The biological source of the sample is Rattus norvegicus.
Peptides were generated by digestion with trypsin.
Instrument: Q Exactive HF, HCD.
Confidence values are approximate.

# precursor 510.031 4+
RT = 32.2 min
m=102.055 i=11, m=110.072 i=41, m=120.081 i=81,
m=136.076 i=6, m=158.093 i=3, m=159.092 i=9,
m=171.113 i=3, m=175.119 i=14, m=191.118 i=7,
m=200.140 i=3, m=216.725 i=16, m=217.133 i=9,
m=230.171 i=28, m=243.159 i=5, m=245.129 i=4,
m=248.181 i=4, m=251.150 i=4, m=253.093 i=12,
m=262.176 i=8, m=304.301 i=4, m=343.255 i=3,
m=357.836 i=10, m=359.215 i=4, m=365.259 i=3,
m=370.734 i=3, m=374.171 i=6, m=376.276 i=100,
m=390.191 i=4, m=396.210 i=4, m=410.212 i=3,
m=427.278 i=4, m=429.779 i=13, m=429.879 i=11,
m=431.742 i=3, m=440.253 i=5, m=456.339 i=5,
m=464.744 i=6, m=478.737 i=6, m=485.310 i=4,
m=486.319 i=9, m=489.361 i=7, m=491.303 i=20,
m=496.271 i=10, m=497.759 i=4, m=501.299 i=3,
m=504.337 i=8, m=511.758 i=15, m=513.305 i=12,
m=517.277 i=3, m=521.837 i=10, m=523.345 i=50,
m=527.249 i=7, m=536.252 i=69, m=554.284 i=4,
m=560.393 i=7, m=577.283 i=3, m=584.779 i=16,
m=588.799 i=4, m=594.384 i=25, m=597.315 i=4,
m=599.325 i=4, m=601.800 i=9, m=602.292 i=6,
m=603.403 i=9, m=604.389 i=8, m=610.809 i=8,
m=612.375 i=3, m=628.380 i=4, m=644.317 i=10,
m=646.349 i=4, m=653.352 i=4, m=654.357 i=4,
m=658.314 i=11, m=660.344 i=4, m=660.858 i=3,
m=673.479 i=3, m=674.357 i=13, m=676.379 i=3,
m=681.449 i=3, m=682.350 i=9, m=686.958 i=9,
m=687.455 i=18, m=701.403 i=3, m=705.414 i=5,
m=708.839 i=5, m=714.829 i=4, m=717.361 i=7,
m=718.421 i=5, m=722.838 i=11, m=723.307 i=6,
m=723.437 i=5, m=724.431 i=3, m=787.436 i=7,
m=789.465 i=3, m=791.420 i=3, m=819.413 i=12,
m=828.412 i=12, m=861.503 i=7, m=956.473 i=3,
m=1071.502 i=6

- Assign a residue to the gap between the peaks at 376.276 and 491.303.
  The difference is 115.027, which corresponds to aspartate (D), residue mass 115.027.

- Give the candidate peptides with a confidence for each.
    [+229.1629]-RNQSFC[+57.0215]PTVNLDK[+229.1629] [very high, 99%]

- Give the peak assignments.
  [(120.081, "F immonium"), (230.171, "tag ion"), (376.276, "y1"), (431.742, "b5 2+"), (491.303, "y2"), (511.758, "b6 2+"), (601.800, "b8-H2O 2+"), (602.292, "b8-NH3 2+"), (604.389, "y3"), (610.809, "b8 2+"), (628.380, "b3"), (653.352, "y9-NH3 2+"), (660.344, "b9 2+"), (701.403, "y4-NH3"), (708.839, "b10-NH3 2+"), (717.361, "b10 2+"), (718.421, "y4")]
Further peaks fit a co-eluting peptide: [+229.1629]-EHWHHDPFEAFK[+229.1629], 4+, precursor 510.27. Ions: b2 496.271, y2 523.345, y3 594.384, b3 682.350, b4 819.413, b5 956.473, b6 1071.502